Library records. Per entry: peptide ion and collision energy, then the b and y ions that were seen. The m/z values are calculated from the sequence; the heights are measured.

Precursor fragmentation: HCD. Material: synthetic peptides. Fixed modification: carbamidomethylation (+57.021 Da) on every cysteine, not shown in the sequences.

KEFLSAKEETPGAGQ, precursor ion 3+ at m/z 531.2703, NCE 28
147.0764: 0.86 (y1)
204.0979: 0.92 (y2)
258.1448: 0.07 (b2)
275.1350: 0.09 (y3)
332.1565: 0.04 (y4)
405.2133: 0.08 (b3)
429.2092: 0.45 (y5)
467.2556: 0.02 (b8++)
518.2973: 0.20 (b4)
530.2569: 0.09 (y6)
531.7769: 0.16 (b9++)
582.3008: 0.39 (b10++)
605.3293: 0.11 (b5)
630.8271: 0.05 (b11++)
659.3379: 0.59 (b12++)
676.3665: 0.18 (b6)
694.8564: 1.00 (b13++)
723.3672: 0.78 (b14++)
804.4614: 0.03 (b7)
1062.5466: 0.03 (b9)
1163.5942: 0.05 (b10)

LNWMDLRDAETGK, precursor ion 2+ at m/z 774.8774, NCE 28
147.1128: 0.21 (y1)
204.1343: 0.47 (y2)
228.1343: 0.56 (b2)
305.1819: 0.66 (y3)
414.2136: 0.33 (b3)
434.2245: 0.05 (y4)
445.2405: 0.08 (y8++)
505.2617: 0.29 (y5)
568.2742: 0.04 (y10++)
620.2886: 0.05 (y6)
661.3139: 1.00 (y11++)
718.3354: 0.82 (y12++)
889.4738: 0.46 (y8)
1004.5007: 0.50 (y9)
1044.4932: 0.41 (b8)
1115.5303: 0.06 (b9)
1135.5413: 0.59 (y10)
1244.5729: 0.75 (b10)
1321.6205: 0.49 (y11)
1345.6205: 0.25 (b11)
1402.6420: 0.26 (b12)

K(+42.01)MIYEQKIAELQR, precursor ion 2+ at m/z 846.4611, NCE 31
175.1190: 0.15 (y1)
302.1533: 0.91 (b2)
303.1775: 0.06 (y2)
415.2374: 0.60 (b3)
416.2616: 0.24 (y3)
493.2931: 0.02 (y8++)
545.3042: 0.18 (y4)
557.8144: 0.05 (y9++)
578.3007: 0.07 (b4)
616.3413: 0.53 (y5)
639.3461: 0.19 (y10++)
695.8881: 0.34 (y11++)
707.3433: 0.06 (b5)
729.4254: 0.58 (y6)
761.4083: 0.15 (y12++)
835.4019: 0.05 (b6)
857.5203: 0.48 (y7)
963.4968: 0.04 (b7)
985.5789: 0.54 (y8)
1076.5809: 0.11 (b8)
1114.6215: 0.65 (y9)
1147.6180: 0.04 (b9)
1276.6606: 0.02 (b10)
1277.6848: 1.00 (y10)
1390.7689: 0.49 (y11)
1521.8093: 0.10 (y12)

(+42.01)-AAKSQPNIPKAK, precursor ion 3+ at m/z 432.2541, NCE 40
147.1128: 0.26 (y1)
157.0972: 0.02 (b3++)
185.0921: 0.08 (b2)
218.1499: 0.77 (y2)
222.1525: 0.07 (y4++)
313.1870: 0.10 (b3)
346.2449: 0.30 (y3)
400.2191: 0.17 (b4)
443.2976: 1.00 (y4)
528.2776: 0.48 (b5)
556.3817: 0.09 (y5)
670.4246: 0.02 (y6)
739.3734: 0.08 (b7)
767.4774: 0.06 (y7)